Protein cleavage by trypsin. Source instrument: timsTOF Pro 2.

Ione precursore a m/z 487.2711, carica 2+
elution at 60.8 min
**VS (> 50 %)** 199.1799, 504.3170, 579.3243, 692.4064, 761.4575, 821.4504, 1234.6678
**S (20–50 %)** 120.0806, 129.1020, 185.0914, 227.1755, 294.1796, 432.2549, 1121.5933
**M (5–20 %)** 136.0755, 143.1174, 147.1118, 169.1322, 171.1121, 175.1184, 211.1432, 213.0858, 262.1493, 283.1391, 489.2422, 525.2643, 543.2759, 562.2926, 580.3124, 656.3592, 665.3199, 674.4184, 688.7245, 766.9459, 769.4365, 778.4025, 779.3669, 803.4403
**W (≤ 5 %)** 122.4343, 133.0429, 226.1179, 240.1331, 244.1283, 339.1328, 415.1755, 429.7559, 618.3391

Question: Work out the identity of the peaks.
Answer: 147.1118: y1 +K | 294.1796: y2 +F | 504.3170: y4 +PL | 674.4184: y6 +GI | 761.4575: y7 +S | 429.7559: y8^2 +P | 213.0858: b2 +DP | 129.1020: y1-H2O | 185.0914: a2 | 120.0806: immonium F

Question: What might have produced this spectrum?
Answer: DPSGIPLFK
Assignment confidence: 99%
Another precursor seems to contribute: LIIGDKEIFGISR (3+, m/z 487.62): 175.1184: y1 | 227.1755: b2 | 262.1493: y2 | 432.2549: y4 | 579.3243: y5 | 692.4064: y6 | 769.4365: b7 | 821.4504: y7 | 1121.5933: y10 | 1234.6678: y11